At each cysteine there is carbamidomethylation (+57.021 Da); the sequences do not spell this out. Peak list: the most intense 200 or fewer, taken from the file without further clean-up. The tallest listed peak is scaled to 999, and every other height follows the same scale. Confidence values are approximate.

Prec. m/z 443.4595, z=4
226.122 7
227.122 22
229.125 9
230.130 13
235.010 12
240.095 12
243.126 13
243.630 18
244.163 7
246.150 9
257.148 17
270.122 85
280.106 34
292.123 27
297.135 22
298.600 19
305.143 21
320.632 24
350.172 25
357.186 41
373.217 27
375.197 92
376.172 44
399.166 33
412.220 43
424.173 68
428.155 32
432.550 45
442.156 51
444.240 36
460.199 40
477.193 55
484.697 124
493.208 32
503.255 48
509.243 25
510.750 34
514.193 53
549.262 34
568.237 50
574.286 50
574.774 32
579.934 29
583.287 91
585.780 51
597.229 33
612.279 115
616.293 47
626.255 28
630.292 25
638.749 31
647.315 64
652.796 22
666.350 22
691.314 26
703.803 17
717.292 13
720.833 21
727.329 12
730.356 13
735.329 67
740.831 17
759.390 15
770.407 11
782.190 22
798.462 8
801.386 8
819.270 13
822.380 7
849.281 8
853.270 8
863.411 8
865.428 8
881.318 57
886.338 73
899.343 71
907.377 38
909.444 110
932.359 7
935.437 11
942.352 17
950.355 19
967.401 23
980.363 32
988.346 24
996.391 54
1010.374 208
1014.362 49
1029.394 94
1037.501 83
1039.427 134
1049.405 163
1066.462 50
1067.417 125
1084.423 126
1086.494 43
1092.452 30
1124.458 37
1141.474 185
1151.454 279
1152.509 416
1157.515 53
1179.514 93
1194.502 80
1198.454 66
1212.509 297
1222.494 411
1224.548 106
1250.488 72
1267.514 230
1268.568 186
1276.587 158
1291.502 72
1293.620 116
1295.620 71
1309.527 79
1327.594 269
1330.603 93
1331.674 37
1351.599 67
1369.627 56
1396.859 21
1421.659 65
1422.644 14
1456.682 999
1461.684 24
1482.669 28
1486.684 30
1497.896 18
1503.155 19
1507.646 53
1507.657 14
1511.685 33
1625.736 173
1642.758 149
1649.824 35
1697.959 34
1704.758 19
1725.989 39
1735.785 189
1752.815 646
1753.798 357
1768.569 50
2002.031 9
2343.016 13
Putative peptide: none found
Neutral mass: 1769.809 Da

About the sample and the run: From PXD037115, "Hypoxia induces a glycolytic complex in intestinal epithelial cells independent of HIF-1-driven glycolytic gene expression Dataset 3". Sample origin: Homo sapiens. The digesting enzyme was trypsin. The measurements were made on Q Exactive. Multiply charged fragments may be listed at their singly charged m/z, since the data were charge-deconvoluted.